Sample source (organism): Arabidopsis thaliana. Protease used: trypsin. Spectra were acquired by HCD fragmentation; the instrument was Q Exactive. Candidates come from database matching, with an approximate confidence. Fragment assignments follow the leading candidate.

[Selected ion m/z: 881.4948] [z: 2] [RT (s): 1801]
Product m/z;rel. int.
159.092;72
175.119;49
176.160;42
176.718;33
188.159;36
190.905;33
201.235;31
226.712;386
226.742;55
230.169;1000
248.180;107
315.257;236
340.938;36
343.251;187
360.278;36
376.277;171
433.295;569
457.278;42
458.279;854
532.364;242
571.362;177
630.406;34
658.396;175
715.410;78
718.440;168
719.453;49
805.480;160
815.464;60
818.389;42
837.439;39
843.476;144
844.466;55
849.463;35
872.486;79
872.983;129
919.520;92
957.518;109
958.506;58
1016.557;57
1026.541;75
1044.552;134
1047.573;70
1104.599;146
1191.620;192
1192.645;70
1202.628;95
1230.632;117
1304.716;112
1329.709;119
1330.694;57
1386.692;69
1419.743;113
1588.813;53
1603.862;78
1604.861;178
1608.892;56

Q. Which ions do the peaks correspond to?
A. y1 at 376.277, y2 at 433.295, y3 at 532.364, y4 at 718.440, y5 at 805.480, y6 at 919.520, y7 at 1047.573, y8 at 1104.599, y9 at 1191.620, y10 at 1304.716, y11 at 1419.743, b1 at 343.251, b2 at 458.279, b3 at 571.362, b4 at 658.396, b5 at 715.410, b6 at 843.476, b7 at 957.518, b8 at 1044.552, b9 at 1230.632, b10 at 1329.709, b8-H2O at 1026.541, a1 at 315.257, a4 at 630.406, a8 at 1016.557, a9 at 1202.628, precursor-H2O++ at 872.486, precursor-NH3++ at 872.983, immonium W at 159.092, cleaved tag at 230.169, y4 isotope at 719.453, b6 isotope at 844.466, b7 isotope at 958.506, b10 isotope at 1330.694

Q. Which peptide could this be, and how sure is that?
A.
1) (+229.16)-IDISGQNSWVGK(+229.16), firm

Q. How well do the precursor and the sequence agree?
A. That is an error of -4.3 ppm, since the calculated m/z is 881.4986.